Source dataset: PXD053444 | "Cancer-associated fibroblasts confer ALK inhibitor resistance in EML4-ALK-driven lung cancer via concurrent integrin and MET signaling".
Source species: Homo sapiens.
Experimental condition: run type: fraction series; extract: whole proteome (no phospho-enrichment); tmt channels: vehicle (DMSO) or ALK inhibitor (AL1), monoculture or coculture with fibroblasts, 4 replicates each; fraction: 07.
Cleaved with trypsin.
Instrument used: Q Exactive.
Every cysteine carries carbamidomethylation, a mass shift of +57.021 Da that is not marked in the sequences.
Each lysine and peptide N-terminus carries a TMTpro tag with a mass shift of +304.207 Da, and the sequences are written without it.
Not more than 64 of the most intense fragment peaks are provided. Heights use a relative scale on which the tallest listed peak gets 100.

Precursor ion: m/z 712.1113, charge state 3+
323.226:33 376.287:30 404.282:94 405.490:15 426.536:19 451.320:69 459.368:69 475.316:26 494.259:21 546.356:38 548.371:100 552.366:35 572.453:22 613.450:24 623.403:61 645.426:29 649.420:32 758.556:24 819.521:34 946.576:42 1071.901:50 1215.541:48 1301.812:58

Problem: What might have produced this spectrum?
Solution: VAAVSTIVNRGITPK (prob. 99%)

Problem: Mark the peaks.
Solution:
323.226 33 unknown
376.287 30 a1+
404.282 94 b1+
405.490 15 unknown
426.536 19 unknown
451.320 69 y1+
459.368 69 unknown
475.316 26 b2+
494.259 21 unknown
546.356 38 b3+
548.371 100 y2+
552.366 35 unknown
572.453 22 unknown
613.450 24 unknown
623.403 61 unknown
645.426 29 b4+
649.420 32 y3+
758.556 24 unknown
819.521 34 y5+
946.576 42 b7+
1071.901 50 unknown
1215.541 48 unknown
1301.812 58 y9+

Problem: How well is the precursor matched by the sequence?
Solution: Calculated m/z 712.1116 implies an error of -0.5 ppm.